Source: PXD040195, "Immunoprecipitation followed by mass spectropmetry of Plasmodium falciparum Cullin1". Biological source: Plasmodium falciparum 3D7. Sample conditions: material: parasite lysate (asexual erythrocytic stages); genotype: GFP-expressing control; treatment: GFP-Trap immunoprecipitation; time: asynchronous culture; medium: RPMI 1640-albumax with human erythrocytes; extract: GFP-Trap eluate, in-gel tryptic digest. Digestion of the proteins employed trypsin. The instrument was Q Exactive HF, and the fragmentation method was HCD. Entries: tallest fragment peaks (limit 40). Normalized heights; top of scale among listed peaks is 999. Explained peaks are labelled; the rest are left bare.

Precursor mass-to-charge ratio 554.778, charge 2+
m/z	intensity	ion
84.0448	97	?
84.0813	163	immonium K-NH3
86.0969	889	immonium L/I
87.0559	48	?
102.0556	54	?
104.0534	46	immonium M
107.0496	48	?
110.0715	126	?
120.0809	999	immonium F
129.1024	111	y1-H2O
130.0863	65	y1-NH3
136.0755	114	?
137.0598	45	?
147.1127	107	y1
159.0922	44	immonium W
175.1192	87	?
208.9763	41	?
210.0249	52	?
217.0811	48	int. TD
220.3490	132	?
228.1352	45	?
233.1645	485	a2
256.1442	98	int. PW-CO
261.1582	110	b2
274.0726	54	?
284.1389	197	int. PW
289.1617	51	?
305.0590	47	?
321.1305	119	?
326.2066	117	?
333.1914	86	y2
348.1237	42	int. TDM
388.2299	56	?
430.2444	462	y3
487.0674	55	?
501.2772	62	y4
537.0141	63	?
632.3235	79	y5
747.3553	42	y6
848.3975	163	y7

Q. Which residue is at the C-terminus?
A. That is lysine (K).

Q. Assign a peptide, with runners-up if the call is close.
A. {"FLTDMAPWK": "99%"}

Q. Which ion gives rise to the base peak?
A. m/z 120.0809 represents immonium F, namely the immonium ion of phenylalanine.

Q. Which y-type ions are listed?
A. y1, y2, y3, y4, y5, y6 and y7.